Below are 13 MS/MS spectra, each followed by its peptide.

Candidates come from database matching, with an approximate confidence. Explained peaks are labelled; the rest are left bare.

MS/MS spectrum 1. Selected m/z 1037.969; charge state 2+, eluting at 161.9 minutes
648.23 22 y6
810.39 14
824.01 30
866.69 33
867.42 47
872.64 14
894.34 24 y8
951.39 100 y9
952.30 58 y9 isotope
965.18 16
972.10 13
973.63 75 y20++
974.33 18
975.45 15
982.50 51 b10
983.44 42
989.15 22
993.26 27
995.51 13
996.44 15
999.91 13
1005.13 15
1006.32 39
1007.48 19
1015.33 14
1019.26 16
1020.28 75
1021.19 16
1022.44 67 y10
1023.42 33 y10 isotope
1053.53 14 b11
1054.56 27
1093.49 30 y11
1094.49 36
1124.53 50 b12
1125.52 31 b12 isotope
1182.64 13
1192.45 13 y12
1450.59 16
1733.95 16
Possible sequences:
* (+42.01)-SGGVSPVEQVAAGDMDDTAAR (0.90)
Calculated mass: 2073.9273 Da
Share of listed intensity explained: 47%

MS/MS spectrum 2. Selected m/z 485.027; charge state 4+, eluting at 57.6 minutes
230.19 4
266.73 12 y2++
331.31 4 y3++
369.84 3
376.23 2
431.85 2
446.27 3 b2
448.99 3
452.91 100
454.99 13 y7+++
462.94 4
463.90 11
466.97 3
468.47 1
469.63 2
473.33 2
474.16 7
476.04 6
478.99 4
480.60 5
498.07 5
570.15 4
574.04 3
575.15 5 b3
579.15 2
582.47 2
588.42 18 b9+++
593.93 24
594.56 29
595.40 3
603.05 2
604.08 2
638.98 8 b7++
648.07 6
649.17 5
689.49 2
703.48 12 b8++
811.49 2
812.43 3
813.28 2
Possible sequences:
* (+229.16)-SEENTK(+229.16)EEK(+229.16)R (0.99)
Calculated mass: 1936.0834 Da
Share of listed intensity explained: 23%

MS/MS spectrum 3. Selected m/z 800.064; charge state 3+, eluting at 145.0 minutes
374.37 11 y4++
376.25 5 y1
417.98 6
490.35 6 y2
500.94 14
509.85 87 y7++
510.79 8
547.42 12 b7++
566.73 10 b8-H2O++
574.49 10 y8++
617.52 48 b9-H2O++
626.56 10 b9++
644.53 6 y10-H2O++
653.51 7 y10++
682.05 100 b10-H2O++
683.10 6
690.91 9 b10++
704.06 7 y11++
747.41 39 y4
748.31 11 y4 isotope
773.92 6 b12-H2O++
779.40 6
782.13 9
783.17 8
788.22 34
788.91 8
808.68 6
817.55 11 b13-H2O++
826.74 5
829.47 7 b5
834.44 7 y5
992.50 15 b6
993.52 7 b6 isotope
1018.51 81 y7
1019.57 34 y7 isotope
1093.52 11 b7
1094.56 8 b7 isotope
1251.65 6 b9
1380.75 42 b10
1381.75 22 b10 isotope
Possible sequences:
* (+229.16)-EIEIDYTGTEPSSPC(+57.02)NK(+229.16) (0.99)
Calculated mass: 2397.1776 Da
Share of listed intensity explained: 85%

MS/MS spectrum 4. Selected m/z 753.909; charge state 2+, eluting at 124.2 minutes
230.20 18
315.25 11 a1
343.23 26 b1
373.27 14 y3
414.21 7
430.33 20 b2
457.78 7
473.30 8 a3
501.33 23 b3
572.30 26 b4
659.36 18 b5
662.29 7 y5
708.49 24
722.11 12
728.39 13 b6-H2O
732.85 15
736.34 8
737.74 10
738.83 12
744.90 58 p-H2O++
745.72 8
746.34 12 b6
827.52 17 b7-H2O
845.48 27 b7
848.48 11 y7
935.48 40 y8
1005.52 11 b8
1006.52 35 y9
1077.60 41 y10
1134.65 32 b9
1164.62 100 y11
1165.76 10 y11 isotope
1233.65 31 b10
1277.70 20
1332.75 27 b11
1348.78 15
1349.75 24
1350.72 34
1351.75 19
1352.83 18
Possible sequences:
* (+229.16)-LSAASSVC(+57.02)EVVR (0.99)
Calculated mass: 1505.8075 Da
Share of listed intensity explained: 71%

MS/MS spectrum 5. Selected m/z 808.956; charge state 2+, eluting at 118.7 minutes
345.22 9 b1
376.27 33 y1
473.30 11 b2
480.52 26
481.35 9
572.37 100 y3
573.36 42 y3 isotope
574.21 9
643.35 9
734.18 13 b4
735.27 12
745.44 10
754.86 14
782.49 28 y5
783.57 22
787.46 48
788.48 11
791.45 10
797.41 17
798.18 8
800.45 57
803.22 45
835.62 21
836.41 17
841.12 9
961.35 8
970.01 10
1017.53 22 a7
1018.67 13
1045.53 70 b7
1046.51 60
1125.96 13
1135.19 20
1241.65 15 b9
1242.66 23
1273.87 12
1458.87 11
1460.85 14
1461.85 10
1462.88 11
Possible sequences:
* (+229.16)-DQTC(+57.02)TPIPVK(+229.16) (0.99)
Calculated mass: 1615.9009 Da
Share of listed intensity explained: 38%

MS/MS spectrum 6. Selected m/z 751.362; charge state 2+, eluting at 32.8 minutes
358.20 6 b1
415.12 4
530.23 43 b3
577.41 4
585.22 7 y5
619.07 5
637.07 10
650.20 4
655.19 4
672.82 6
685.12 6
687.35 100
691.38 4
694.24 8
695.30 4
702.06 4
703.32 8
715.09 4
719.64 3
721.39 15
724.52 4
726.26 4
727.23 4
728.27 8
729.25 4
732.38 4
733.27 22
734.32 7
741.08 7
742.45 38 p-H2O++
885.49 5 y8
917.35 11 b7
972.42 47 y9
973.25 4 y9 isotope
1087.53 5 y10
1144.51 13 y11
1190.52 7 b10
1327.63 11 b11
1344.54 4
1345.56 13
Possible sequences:
* (+229.16)-QGDSGNETTAHR (0.99)
Calculated mass: 1500.7120 Da
Share of listed intensity explained: 42%

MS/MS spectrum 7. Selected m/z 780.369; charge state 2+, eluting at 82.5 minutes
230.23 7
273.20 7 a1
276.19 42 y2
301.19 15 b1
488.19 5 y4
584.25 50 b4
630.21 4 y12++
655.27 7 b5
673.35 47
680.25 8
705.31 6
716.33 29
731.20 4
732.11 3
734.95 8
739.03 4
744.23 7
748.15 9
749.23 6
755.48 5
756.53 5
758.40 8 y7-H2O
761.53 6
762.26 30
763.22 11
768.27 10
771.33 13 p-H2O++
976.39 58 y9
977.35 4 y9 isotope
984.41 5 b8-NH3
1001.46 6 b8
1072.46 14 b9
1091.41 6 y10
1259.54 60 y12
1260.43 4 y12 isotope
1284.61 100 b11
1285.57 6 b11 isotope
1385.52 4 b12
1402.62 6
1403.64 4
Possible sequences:
* (+229.16)-APADAEGC(+57.02)APDTR (0.99)
Calculated mass: 1558.7249 Da
Share of listed intensity explained: 66%

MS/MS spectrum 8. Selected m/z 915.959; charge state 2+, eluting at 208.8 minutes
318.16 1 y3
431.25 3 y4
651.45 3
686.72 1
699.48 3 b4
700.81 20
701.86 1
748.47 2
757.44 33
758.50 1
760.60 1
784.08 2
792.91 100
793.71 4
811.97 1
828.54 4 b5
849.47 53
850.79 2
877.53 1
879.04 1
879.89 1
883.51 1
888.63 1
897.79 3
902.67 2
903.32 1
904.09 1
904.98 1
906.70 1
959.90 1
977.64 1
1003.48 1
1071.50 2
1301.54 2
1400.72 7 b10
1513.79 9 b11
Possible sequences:
* (+229.16)-LEQVEDQDDVIALD (0.90)
Calculated mass: 1829.9097 Da
Share of listed intensity explained: 10%

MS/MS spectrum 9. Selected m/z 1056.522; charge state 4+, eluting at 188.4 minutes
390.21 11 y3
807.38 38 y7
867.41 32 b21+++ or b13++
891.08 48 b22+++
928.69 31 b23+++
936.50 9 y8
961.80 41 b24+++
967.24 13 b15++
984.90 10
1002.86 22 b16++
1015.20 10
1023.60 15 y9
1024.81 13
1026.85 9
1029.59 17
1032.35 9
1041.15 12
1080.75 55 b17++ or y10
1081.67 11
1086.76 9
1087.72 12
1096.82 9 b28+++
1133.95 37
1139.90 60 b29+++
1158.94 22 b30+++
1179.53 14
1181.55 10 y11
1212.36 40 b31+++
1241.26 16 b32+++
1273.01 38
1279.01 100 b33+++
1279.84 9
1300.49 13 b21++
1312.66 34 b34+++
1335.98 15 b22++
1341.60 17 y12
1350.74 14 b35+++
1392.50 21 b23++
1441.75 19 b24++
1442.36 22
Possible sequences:
* (+229.16)-HPPELFVDALEQQAQARPDQVALVC(+57.02)TGSEGC(+57.02)SITNR (0.99)
Calculated mass: 4222.0738 Da
Share of listed intensity explained: 75%

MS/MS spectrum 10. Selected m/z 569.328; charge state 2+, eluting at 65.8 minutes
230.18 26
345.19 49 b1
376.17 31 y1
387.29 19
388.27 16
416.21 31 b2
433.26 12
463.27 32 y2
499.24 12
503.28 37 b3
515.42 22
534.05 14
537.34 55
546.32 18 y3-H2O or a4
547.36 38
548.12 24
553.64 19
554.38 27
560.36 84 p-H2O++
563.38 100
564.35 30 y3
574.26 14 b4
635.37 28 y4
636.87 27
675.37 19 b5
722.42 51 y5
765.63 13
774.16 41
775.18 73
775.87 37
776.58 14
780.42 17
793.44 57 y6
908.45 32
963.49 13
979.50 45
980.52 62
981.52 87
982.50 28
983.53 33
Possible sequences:
* (+229.16)-DASATSK(+229.16) (0.99)
Calculated mass: 1136.6443 Da
Share of listed intensity explained: 35%

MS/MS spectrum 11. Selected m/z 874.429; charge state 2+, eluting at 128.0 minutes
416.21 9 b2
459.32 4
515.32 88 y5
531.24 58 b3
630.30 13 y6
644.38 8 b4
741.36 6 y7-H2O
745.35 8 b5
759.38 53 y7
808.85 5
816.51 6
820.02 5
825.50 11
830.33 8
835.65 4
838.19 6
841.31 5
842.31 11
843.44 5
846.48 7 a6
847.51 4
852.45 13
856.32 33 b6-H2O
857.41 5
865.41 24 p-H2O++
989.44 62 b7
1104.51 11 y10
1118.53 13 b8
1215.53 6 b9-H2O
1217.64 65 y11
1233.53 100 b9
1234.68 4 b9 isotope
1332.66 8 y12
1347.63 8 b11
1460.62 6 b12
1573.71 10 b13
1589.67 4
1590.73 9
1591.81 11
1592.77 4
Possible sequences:
* (+229.16)-GEDLTEDEDGGIIR (0.99)
Calculated mass: 1746.8475 Da
Share of listed intensity explained: 83%

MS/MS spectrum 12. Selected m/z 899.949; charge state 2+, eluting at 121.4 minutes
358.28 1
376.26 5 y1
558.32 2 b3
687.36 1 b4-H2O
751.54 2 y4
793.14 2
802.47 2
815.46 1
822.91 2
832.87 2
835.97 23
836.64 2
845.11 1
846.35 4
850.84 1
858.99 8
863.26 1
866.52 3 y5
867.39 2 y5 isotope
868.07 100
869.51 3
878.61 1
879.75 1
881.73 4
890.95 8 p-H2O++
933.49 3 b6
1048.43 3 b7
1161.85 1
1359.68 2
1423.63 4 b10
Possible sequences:
* (+229.16)-QAEM(+15.99)LDDLM(+15.99)DK(+229.16) (0.90)
Calculated mass: 1797.8894 Da
Share of listed intensity explained: 17%

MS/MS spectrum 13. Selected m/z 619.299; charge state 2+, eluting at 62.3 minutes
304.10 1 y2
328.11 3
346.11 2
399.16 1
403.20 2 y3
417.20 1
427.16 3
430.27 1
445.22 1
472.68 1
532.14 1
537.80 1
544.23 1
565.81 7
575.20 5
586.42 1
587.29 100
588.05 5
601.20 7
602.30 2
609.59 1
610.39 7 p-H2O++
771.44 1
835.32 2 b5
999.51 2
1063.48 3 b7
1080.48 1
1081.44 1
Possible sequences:
* (+229.16)-AEM(+15.99)EEVER (0.90)
Calculated mass: 1236.5859 Da
Share of listed intensity explained: 9%

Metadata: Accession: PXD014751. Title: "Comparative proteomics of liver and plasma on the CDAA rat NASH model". The biological source of the sample is Rattus norvegicus. Rats were fed a choline-deficient L-amino acid-defined (CDAA) diet with cholesterol to induce NASH or a choline-supplemented (CSAA) control diet, and liver and plasma were profiled by TMT proteomics at 12 weeks to find fibrosis-predictive plasma biomarkers. Healthy and diseased animals were distributed equally across TMT plexes, and the results were integrated with liver RNA-Seq and histology. Experimental condition: strain: Han Wistar (RjHan:WI); time: 12 weeks on diet; diet: CDAA and CSAA animals mixed in one TMT plex. The peptides result from digestion with trypsin. Note that the data were acquired on Orbitrap Fusion Lumos with CID fragmentation. Fragments were measured at unit resolution, so match them within 0.5 m/z.